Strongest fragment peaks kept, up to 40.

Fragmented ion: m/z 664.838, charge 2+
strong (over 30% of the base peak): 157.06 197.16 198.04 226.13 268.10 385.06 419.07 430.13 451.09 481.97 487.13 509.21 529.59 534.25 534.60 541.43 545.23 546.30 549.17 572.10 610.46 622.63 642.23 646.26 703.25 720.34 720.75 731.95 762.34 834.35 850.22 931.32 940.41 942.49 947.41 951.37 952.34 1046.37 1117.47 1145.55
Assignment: ALSDGPQSLTPDK (90%)
Modified residues: none
Molecular formula: C56H93N15O22
Calculated monoisotopic mass: 1327.6620 Da
Cleavages seen: 3 of 12
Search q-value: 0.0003
Source protein: 3-deoxy-D-arabinoheptulosonate-7-phosphate synthase (Tery_0171, Q11A11)
Neutral mass: 1327.661 Da
Residues the ladder does not order: A1-S3, G5-P6, Q7-K13
Peak annotations:
a2 157.06
y9 942.49
b6 541.43
y10²⁺ 529.59

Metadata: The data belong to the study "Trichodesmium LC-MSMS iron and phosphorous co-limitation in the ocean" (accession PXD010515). The sample was obtained from Trichodesmium erythraeum IMS101. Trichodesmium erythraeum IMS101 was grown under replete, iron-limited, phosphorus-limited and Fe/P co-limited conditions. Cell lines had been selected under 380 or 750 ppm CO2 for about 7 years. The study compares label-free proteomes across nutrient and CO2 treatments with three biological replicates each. Sample conditions: strain: IMS101. Cleaved with trypsin. Mass spectrometer used: Orbitrap Fusion. Fragment tolerance: 0.5 m/z.